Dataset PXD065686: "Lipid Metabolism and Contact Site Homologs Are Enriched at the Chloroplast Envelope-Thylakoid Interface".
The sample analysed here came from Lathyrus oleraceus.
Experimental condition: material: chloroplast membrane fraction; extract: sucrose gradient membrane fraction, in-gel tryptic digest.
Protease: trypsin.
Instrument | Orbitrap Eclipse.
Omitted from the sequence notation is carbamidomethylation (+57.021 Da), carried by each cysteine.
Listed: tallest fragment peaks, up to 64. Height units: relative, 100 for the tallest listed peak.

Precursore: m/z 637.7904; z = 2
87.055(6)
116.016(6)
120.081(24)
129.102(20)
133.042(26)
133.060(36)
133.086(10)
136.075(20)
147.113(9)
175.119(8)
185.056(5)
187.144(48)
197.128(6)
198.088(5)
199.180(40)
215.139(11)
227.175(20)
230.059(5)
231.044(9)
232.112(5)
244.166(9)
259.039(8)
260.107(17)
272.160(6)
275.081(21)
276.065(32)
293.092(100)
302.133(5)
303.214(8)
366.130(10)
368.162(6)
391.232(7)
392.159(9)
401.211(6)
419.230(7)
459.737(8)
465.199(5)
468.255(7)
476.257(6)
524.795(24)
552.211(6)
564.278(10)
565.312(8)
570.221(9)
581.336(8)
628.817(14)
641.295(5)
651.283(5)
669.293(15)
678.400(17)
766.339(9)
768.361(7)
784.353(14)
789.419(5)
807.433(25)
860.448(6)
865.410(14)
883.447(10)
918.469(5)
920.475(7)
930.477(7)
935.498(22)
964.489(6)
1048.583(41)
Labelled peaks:
133.060 y1 +N
293.092 y2 +C
392.159 y3 +V
215.139 b2 +TI
272.160 b3 +G
419.230 b4 +F
784.353 b7 +YSD
275.081 y2-H2O
276.065 y2-NH3
197.128 b2-H2O
564.278 b5-H2O
766.339 b7-H2O
865.410 b8-H2O
187.144 a2
244.166 a3
391.232 a4
232.112 VC-CO internal
260.107 VC internal
302.133 SDV internal
366.130 YSD internal
368.162 GFY internal
465.199 YSDV internal
87.055 Imm-N
120.081 Imm-F
133.042 Imm-C(cam)
136.075 Imm-Y
Candidate: TIGFYSDVVCN
Confidence in the match: 99%
Mods: only the fixed ones
Chemical formula: C56H83N13O19S
Share of listed intensity explained: 52%
Bond coverage: 7 of 10
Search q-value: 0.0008
Source protein: peptidylprolyl isomerase (KIW84_046351, A0A9D4XLM0)
Protein positions: 244-254
Observed mass: 1273.566 Da
Residues whose order the peaks leave open: T1-I2, Y5-D7
Apparently also in the isolation window: IILQELFDRK (2+, m/z 637.88): y1 147.113, b2 227.175, y2 303.214, y4 565.312, y6 807.433, y7 935.498, y8 1048.583